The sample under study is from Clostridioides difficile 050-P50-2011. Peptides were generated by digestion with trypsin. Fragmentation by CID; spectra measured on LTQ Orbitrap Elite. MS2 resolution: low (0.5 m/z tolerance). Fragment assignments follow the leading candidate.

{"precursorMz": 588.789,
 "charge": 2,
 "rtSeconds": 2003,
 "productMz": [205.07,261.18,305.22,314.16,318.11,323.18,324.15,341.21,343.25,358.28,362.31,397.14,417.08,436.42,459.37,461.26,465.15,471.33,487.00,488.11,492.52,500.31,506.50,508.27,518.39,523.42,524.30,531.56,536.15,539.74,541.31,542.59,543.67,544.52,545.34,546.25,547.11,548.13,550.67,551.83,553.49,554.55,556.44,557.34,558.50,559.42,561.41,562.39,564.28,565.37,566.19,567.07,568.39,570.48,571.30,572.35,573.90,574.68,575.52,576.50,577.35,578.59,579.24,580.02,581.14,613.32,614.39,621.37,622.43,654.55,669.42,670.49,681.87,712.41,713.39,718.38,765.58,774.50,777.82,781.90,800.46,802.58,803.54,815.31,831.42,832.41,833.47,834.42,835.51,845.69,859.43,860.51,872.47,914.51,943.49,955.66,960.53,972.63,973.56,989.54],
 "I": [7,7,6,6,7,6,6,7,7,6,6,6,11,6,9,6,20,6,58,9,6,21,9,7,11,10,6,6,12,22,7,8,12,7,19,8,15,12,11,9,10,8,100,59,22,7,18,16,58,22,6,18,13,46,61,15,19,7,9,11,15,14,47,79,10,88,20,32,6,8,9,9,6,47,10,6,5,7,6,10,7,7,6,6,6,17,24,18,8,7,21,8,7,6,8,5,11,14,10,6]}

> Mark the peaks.
305.22 y(3) +TGK | 362.31 y(4) +G | 459.37 y(5) +P | 556.44 y(6) +P | 613.32 y(7) +G | 712.41 y(8) +V | 859.43 y(9) +M[Oxidation] | 972.63 y(10) +L | 487.00 y(10)^2 | 205.07 b(2) +GM[Oxidation] | 318.11 b(3) +L | 465.15 b(4) +M[Oxidation] | 564.28 b(5) +V | 621.37 b(6) +G | 718.38 b(7) +P | 815.31 b(8) +P | 872.47 b(9) +G | 580.02 precursor-H2O^2 | 565.37 b(5) M+1 | 614.39 y(7) M+1 | 622.43 b(6) M+1 | 713.39 y(8) M+1 | 860.51 y(9) M+1 | 973.56 y(10) M+1

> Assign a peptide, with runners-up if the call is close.
GM[Oxidation]LM[Oxidation]VGPPGTGK, very high

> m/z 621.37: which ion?
m/z 621.37 is b(6): the first 6 residues (GMLMVG), charge 1+.

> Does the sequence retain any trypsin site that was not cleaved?
It has none.

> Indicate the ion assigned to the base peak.
m/z 556.44 is due to y(6), that is, the last 6 residues (PPGTGK), charge 1+.

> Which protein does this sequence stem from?
ATP-dependent zinc metalloprotease FtsH (ftsH, A0A9P3YRT0), residues 198 to 209 (other genes whose proteins hold it: 2).